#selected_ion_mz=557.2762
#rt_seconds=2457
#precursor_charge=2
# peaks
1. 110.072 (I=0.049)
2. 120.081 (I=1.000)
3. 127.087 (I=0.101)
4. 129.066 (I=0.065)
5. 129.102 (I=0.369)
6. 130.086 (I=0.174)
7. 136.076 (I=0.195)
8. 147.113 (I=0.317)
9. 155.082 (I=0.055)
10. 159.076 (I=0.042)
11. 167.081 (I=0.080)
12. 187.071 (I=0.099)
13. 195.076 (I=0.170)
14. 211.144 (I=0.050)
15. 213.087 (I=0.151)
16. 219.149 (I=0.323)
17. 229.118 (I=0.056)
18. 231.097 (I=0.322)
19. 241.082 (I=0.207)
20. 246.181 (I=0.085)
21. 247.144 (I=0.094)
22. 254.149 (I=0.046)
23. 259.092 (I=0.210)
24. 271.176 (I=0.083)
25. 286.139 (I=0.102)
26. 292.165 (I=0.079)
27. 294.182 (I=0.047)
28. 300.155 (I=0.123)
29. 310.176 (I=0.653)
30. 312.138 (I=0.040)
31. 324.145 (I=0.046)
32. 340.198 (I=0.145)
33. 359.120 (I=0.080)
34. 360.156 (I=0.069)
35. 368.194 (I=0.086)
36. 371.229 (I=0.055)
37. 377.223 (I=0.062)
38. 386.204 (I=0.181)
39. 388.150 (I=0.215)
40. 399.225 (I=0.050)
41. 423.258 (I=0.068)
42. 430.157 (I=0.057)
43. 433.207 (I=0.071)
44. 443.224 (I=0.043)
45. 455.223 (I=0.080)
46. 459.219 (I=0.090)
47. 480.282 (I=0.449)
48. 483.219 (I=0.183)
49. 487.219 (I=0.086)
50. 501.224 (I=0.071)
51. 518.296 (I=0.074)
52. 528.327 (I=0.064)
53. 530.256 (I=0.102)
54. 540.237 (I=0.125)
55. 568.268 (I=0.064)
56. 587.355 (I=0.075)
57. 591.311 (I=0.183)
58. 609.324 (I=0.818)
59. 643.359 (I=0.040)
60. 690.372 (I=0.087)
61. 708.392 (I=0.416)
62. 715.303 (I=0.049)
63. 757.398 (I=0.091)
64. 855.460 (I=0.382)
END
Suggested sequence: EEFVEGIYK (confidence 99%)
Elemental formula: C52H76N10O17
Backbone bonds with an ion: 7 of 8
Protein match: Transthyretin (TTR, P02766)
Protein positions: 82-90
Species: Homo sapiens
Order not shown by the fragments: none
Peaks accounted for: 120.081: imm F; 129.102: y1-H2O+; 130.086: y1-NH3+; 136.076: imm Y; 147.113: y1+; 159.076: int(EG-CO); 187.071: int(EG); 219.149: int(FV-CO); 229.118: int(VE); 231.097: a2+; 241.082: b2-H2O+; 247.144: int(FV); 259.092: b2+; 286.139: int(VEG); 292.165: y2-H2O+; 300.155: int(EGI); 310.176: y2+; 388.150: b3-H2O+; 399.225: int(VEGI); 423.258: y3+; 433.207: int(FVEG); 480.282: y4+; 487.219: b4-H2O+; 591.311: y5-H2O+; 609.324: y5+; 708.392: y6+; 855.460: y7+

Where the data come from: The sample comes from Homo sapiens. Precursor fragmentation: HCD.